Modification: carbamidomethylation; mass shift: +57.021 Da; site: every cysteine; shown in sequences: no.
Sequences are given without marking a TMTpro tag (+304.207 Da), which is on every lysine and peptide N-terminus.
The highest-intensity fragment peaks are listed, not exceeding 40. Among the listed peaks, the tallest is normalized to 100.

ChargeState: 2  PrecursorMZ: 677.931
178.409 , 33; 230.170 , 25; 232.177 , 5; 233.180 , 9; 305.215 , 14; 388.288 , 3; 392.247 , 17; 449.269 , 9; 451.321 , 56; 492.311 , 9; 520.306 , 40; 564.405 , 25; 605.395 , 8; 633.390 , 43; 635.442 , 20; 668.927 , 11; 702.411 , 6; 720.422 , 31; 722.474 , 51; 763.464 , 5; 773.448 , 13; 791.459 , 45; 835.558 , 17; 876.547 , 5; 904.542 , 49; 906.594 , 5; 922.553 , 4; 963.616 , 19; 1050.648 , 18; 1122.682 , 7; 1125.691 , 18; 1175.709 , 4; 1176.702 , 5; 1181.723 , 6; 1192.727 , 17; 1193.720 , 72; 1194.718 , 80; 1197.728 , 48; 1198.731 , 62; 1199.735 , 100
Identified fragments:
whole tag	305.215
b1+	392.247
b2+	449.269
y1+	451.321
a3+	492.311
b3+	520.306
y2+	564.405
a4+	605.395
b4+	633.390
y3+	635.442
prec-H2O++	668.927
b5-H2O+	702.411
b5+	720.422
y4+	722.474
a6+	763.464
b6-H2O+	773.448
b6+	791.459
y5+	835.558
a7+	876.547
b7+	904.542
y6+	906.594
y7+	963.616
ID: SGAISAIK [99%]
Theoretical neutral mass: 1353.8477 Da | Matched intensity: 49% | Bond coverage: 7 of 7 | From protein: Negative elongation factor E (NELFE, P18615) | Location: 71-78 | Taxon: Homo sapiens | Stretches of unproven order: none

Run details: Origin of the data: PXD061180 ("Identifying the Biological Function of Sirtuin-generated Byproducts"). Organism: Homo sapiens. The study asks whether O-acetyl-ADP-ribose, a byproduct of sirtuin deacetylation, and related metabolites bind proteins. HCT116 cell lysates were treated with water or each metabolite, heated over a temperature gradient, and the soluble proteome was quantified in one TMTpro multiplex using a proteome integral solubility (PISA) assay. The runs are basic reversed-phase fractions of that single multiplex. Sample details: strain: HCT116; material: cell lysate; extract: soluble fraction after 48-58 °C heat gradient; multiplexed treatments: water control, O-acetyl-ADP-ribose, ADP-ribose, nicotinamide, NAD, AMP (1 mM each). Digestion of the proteins employed trypsin. Fragmentation: HCD; instrument: Orbitrap Fusion Lumos.